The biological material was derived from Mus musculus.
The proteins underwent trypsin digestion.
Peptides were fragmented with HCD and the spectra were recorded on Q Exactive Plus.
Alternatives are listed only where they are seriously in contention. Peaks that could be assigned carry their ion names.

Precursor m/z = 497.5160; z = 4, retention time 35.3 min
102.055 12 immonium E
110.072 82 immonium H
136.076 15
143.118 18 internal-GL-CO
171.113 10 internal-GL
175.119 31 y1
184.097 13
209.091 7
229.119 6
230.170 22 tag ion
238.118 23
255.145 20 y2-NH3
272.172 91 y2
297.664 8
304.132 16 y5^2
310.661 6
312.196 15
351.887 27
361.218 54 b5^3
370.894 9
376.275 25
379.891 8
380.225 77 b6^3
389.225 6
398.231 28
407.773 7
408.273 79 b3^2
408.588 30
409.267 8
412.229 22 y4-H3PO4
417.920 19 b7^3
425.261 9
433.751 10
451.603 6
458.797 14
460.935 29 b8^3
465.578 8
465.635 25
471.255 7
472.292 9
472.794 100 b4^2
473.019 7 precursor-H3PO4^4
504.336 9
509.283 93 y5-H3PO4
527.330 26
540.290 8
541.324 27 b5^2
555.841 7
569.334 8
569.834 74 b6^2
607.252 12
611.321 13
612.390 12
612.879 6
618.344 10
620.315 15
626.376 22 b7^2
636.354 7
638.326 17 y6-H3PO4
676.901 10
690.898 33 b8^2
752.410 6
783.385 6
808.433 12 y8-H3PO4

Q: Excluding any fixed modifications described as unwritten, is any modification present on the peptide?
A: Yes (a TMT 6/10/11-plex tag on the N-terminus, a TMT 6/10/11-plex tag on K2 and phosphorylation on S11).

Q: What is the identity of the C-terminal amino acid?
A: Arginine [R].

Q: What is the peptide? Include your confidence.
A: [+229.1629]-LK[+229.1629]DEHGLEPAS[+79.9663]PR
Probability correct: 99%
Also possible: none

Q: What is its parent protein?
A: Chromodomain-helicase-DNA-binding protein 2 (Chd2, E9PZM4), residues 1355 to 1367.

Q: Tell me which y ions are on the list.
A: y1, y2 and y5.

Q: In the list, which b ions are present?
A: b3, b4, b5, b6, b7 and b8.